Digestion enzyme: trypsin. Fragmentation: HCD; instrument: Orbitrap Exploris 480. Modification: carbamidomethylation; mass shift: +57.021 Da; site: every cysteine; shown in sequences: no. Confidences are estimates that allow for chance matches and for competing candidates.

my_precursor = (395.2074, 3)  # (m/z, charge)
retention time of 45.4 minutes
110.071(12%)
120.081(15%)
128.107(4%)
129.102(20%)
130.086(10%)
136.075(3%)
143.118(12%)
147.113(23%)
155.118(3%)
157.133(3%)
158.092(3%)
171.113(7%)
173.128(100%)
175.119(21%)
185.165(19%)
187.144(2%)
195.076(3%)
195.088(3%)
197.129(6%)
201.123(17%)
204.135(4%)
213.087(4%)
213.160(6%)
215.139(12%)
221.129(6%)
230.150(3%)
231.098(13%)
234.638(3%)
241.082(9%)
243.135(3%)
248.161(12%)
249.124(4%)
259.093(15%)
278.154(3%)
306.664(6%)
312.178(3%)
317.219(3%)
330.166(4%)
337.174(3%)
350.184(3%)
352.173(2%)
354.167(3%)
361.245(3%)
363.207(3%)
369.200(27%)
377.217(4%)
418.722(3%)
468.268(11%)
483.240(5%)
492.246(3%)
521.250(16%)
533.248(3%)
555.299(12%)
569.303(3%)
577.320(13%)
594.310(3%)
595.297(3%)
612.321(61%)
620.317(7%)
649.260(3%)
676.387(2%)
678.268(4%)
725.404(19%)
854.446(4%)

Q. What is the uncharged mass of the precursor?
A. Applying (m/z − 1.00728) × 3 yields 1182.600 Da.

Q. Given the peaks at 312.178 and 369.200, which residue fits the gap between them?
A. gap=57.022; residue=glycine (G); residue mass=57.021

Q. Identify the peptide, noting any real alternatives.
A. SLEEIGSVGHR
Estimated confidence: 99%

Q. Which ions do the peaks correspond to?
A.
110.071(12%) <imm. H>
120.081(15%) <unknown>
128.107(4%) <unknown>
129.102(20%) <unknown>
130.086(10%) <unknown>
136.075(3%) <unknown>
143.118(12%) <int. IG-CO>
147.113(23%) <unknown>
155.118(3%) <unknown>
157.133(3%) <unknown>
158.092(3%) <y1-NH3>
171.113(7%) <int. IG>
173.128(100%) <a2>
175.119(21%) <y1>
185.165(19%) <unknown>
187.144(2%) <unknown>
195.076(3%) <unknown>
195.088(3%) <int. GH>
197.129(6%) <unknown>
201.123(17%) <b2>
204.135(4%) <unknown>
213.087(4%) <unknown>
213.160(6%) <unknown>
215.139(12%) <int. LE-CO>
221.129(6%) <unknown>
230.150(3%) <unknown>
231.098(13%) <int. EE-CO>
234.638(3%) <y4++>
241.082(9%) <int. EE-H2O>
243.135(3%) <int. LE>
248.161(12%) <unknown>
249.124(4%) <unknown>
259.093(15%) <int. EE>
278.154(3%) <y5++>
306.664(6%) <y6++>
312.178(3%) <y2>
317.219(3%) <unknown>
330.166(4%) <b3>
337.174(3%) <unknown>
350.184(3%) <unknown>
352.173(2%) <y3-NH3>
354.167(3%) <unknown>
361.245(3%) <unknown>
363.207(3%) <y7++>
369.200(27%) <y3>
377.217(4%) <unknown>
418.722(3%) <y8-H2O++>
468.268(11%) <y4>
483.240(5%) <y9-H2O++>
492.246(3%) <y9++>
521.250(16%) <unknown>
533.248(3%) <unknown>
555.299(12%) <y5>
569.303(3%) <unknown>
577.320(13%) <unknown>
594.310(3%) <y6-H2O>
595.297(3%) <y6-NH3>
612.321(61%) <y6>
620.317(7%) <unknown>
649.260(3%) <unknown>
676.387(2%) <unknown>
678.268(4%) <unknown>
725.404(19%) <y7>
854.446(4%) <y8>

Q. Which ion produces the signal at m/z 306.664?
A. The ion observed at m/z 306.664 is y6++. It represents the last 6 residues (GSVGHR), charge 2+.

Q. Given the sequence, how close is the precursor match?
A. m/z (calc) = 395.2070; error = +0.9 ppm.

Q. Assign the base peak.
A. The annotation at m/z 173.128 is a2, which stands for the first 2 residues (SL), charge 1+, minus CO.

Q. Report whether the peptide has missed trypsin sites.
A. No missed sites.